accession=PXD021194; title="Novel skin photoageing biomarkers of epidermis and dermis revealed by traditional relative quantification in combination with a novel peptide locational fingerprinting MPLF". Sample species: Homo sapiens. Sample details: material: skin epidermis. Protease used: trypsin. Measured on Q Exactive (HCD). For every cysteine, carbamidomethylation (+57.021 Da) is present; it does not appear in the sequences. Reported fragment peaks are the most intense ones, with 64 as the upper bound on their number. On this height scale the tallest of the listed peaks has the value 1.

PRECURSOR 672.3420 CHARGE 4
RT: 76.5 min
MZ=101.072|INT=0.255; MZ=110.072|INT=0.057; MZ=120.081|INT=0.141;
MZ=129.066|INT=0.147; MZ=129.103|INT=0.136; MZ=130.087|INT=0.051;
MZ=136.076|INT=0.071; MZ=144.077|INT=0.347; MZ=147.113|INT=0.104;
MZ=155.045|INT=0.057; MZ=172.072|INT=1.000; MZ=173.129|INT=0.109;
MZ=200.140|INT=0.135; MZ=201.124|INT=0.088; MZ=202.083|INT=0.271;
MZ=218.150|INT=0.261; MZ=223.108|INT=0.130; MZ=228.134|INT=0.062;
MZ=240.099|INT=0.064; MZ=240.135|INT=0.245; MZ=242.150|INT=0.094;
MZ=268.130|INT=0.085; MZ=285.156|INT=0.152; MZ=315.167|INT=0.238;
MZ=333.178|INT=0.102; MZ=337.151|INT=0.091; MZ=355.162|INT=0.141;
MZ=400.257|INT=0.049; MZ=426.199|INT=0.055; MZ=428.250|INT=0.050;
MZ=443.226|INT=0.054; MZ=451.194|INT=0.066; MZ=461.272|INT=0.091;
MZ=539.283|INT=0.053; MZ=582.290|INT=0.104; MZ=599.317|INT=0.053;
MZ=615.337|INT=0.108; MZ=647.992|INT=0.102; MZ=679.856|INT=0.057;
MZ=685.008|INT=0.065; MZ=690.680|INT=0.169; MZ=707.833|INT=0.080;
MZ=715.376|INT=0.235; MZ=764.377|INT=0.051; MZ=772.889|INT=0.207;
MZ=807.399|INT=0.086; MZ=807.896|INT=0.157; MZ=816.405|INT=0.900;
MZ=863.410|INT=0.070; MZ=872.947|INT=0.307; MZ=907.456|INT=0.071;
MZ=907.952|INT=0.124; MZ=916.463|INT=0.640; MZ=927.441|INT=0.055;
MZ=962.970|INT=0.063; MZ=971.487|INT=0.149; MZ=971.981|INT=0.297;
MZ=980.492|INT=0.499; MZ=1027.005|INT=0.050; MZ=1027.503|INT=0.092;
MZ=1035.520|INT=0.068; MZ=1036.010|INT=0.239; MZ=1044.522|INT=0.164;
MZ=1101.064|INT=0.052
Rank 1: (+43.01)-QISNLQQSISDAEQRGENALKDAK
Conf.: likely
Measured neutral mass: 2685.339 Da
Ions assigned: 101.07 = imm Q | 129.10 = y1-H2O | 130.09 = y1-NH3 | 144.08 = a1 | 147.11 = y1 | 172.07 = b1 | 200.14 = y2-H2O | 201.12 = y2-NH3 | 202.08 = SN internal | 218.15 = y2 | 228.13 = NL internal | 242.15 = LQ internal | 268.13 = b2-NH3 | 285.16 = b2 | 315.17 = y3-H2O | 333.18 = y3 | 355.16 = b3-NH3 | 428.25 = ISNL internal | 443.23 = SNLQ internal | 461.27 = y4 | 599.32 = b5 | 615.34 = y11^2 | 679.86 = y12^2 | 715.38 = y13^2 | 764.38 = y14-NH3^2 | 772.89 = y14^2 | 807.40 = y15-H2O^2 | 807.90 = y15-NH3^2 | 816.41 = y15^2 | 872.95 = y16^2 | 907.46 = y17-H2O^2 | 907.95 = y17-NH3^2 | 916.46 = y17^2 | 971.49 = y18-H2O^2 | 971.98 = y18-NH3^2 | 980.49 = y18^2 | 1035.52 = y19-H2O^2 | 1036.01 = y19-NH3^2 | 1044.52 = y19^2 | 1101.06 = y20^2